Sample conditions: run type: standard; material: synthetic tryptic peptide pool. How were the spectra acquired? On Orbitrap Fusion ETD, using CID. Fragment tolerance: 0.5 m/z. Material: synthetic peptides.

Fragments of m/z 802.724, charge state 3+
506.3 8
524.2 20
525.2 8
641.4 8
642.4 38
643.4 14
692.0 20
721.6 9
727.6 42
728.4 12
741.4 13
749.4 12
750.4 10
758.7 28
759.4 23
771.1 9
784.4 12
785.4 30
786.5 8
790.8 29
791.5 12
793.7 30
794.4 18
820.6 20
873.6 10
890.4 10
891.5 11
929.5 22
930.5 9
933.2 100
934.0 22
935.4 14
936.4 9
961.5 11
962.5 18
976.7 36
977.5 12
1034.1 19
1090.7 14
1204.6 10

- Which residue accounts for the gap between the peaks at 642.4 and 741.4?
  The gap is 99.0, which matches valine (V), residue mass 99.1.

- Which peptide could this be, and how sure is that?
  1. EPLDSPQWATHSQGMVPGMLPK | confident

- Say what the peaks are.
  933.2 y17++, 727.6 y14++, 642.4 y6, 976.7 y18++, 929.5 y9, 692.0 y13++, 524.2 b5-H2O, 820.6 y15++, 1034.1 y19++, 935.4 b8-H2O, 643.4 y6 isotope, 1090.7 y20++, 741.4 y7, 749.4 b7-H2O, 930.5 y9 isotope, 936.4 b8-H2O isotope, 525.2 b5-H2O isotope, 641.4 y12++

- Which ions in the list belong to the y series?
  y6, y7, y9, y12, y13, y14, y15, y17, y18, y19 and y20.